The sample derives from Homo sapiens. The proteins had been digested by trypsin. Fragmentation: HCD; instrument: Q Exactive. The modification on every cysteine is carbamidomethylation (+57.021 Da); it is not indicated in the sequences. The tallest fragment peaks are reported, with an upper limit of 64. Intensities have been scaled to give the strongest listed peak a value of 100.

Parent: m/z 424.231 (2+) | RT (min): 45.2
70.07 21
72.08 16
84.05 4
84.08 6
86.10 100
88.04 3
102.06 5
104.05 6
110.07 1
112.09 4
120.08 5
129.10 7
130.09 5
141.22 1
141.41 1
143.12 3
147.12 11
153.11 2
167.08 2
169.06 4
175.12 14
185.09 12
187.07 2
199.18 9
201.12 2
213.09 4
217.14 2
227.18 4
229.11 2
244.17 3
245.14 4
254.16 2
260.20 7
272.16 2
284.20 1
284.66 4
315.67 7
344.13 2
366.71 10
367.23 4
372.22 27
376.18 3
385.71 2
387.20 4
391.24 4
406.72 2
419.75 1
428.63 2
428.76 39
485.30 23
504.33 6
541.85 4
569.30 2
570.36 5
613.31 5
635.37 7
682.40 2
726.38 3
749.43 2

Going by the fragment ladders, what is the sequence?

With m/z 424.231 and charge 2+, the precursor has a neutral mass of 846.447 Da.

y ladder (C-terminus first), start = water + proton (19.018):
y1 147.12: +128.10 = K
y2 260.20: +113.08 = L/I
y3 391.24: +131.04 = M
y4 504.33: +113.09 = L/I
y5 635.37: +131.04 = M
Final y -> MH+: 212.08 = a mass that would fit D + P

Reading the b ions from the N-terminus, with a proton (1.007) as the start:
b2 213.09: +212.08 = a mass that would fit D + P
b3 344.13: +131.04 = M

Reading, N- to C-terminus: {212.08}MLMLK (unresolved stretches are given as masses). L = Leu or Ile.

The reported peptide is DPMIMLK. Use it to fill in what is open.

Gap 212.08 -> DP (212.080)
The peptide's calculated mass is 846.434 Da.

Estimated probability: 0.99
Fragment assignments:
70.07: immonium P
84.08: immonium K-NH3
86.10: immonium L/I
88.04: a1
104.05: immonium M
129.10: y1-H2O
130.09: y1-NH3
147.12: y1
185.09: a2
213.09: b2
217.14: int MI-CO
245.14: int MI
260.20: y2
344.13: b3
366.71: y6(2+)
391.24: y3
504.33: y4
635.37: y5